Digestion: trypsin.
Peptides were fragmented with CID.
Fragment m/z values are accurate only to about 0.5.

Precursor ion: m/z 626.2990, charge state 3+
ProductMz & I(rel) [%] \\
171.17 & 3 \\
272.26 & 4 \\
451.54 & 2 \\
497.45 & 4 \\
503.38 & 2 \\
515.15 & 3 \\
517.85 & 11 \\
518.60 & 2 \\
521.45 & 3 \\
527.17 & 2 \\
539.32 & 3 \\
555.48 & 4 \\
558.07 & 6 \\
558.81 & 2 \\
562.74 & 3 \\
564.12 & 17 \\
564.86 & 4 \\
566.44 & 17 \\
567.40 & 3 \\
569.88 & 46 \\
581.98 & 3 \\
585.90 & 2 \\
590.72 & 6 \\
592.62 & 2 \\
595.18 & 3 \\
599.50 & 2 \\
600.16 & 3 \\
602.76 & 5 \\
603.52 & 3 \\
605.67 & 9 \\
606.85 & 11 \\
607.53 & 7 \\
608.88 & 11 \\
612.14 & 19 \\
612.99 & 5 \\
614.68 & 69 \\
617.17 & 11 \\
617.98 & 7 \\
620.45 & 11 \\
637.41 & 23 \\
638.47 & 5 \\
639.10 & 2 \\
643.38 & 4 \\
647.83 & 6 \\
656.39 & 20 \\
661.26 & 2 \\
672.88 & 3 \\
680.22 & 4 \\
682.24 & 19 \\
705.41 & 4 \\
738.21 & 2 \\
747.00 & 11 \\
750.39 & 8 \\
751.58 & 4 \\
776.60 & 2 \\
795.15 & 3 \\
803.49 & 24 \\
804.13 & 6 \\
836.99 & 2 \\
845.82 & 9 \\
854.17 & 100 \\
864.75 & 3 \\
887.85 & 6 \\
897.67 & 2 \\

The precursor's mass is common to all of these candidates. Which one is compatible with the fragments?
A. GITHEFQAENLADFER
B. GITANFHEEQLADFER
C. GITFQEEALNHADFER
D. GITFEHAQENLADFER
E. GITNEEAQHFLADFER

Option E: GITNEEAQHFLADFER.

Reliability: 99%
What each peak is: 566.44 y4, 637.41 y5, 750.39 y6, 897.67 y7, 517.85 y8++, 581.98 y9++, 617.17 y10++, 682.24 y11++, 803.49 y13++, 854.17 y14++, 569.88 y14+++, 171.17 b2, 272.26 b3, 656.39 b12++, 612.14 b11-H2O++, 567.40 y4 M+1, 638.47 y5 M+1, 751.58 y6 M+1